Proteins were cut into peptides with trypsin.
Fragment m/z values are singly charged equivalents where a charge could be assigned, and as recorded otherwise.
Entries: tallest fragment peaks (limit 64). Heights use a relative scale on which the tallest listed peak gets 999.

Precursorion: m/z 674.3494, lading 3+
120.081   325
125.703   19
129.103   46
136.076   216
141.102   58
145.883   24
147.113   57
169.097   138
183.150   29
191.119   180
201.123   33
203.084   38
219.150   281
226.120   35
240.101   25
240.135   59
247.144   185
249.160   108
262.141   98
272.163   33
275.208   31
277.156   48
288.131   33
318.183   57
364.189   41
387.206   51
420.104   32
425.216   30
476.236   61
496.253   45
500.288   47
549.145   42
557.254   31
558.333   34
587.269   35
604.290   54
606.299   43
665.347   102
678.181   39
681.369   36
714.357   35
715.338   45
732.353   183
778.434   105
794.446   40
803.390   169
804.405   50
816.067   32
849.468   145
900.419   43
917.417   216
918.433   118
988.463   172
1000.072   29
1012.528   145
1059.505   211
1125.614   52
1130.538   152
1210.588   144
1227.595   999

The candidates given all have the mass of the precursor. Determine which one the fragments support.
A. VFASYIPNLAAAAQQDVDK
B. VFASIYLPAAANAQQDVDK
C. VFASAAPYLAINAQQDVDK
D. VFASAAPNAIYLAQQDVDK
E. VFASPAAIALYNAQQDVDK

VFASIYLPAAANAQQDVDK, listed as B. Per candidate, the matched b and y ions number 9 for A, 14 for B, 9 for C, 8 for D and 9 for E.

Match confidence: firm, 99%
Assignments: immonium F 120.081, y1-18 129.103, immonium Y 136.076, PA-28 internal 141.102, y1 147.113, PA internal 169.097, SI internal 201.123, a2 219.150, PAA internal 240.135, b2 247.144, IY-28 internal 249.160, y2 262.141, ASI internal 272.163, IY internal 277.156, b3 318.183, SIY internal 364.189, b4-18 387.206, PAAAN internal 425.216, y4 476.236, PAAANA internal 496.253, b5-18 500.288, y5-17 587.269, y5 604.290, b6 681.369, y6 732.353, b7 794.446, y7 803.390, y9 988.463, y10 1059.505, y11 1130.538, y12 1227.595